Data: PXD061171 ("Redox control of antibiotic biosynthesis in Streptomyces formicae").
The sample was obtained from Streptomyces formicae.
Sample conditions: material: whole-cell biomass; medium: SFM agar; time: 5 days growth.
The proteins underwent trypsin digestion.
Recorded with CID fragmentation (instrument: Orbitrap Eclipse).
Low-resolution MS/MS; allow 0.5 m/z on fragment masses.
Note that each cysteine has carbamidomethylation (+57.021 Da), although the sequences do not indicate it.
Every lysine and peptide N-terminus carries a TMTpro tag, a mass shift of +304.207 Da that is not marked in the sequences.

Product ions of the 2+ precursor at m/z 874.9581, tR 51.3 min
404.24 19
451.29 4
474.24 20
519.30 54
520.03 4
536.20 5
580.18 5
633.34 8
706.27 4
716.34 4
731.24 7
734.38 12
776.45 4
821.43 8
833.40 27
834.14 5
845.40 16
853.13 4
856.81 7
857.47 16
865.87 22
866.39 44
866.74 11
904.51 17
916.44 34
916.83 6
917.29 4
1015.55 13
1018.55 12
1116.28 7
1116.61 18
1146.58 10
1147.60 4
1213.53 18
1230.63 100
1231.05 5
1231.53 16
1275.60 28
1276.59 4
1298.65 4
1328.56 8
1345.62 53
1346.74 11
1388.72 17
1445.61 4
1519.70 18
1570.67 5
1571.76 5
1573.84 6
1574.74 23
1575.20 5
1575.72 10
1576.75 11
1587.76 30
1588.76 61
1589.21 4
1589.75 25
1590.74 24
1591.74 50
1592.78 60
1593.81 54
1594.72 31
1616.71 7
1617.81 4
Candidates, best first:
  VDNTVANGAEIGER - 99%
Mods: only the fixed ones
Theoretical neutral mass: 1747.9025 Da
Precursor error: -0.5 ppm
Matched intensity: 50%
Backbone bonds with an ion: 12 of 13
Protein's organism: Streptomyces formicae
Observed mass: 1747.902 Da
Stretches of unproven order: G8-A9
What each peak is: [(1230.63, "y(12)"), (519.30, "b(2)"), (1345.62, "y(13)"), (916.44, "y(9)"), (1275.60, "b(10)"), (833.40, "b(5)"), (1574.74, "b(13)"), (865.87, "precursor-H2O++"), (474.24, "y(4)"), (404.24, "b(1)"), (1116.61, "y(11)"), (1213.53, "y(12)-NH3"), (1388.72, "b(11)"), (904.51, "b(6)"), (845.40, "y(8)"), (1015.55, "y(10)"), (734.38, "b(4)"), (1018.55, "b(7)"), (1346.74, "y(13) M+1"), (1146.58, "b(9)"), (1328.56, "y(13)-NH3"), (633.34, "b(3)"), (731.24, "y(7)"), (1276.59, "b(10) M+1"), (1445.61, "b(12)"), (706.27, "a(4)"), (1147.60, "b(9) M+1"), (716.34, "b(4)-H2O")]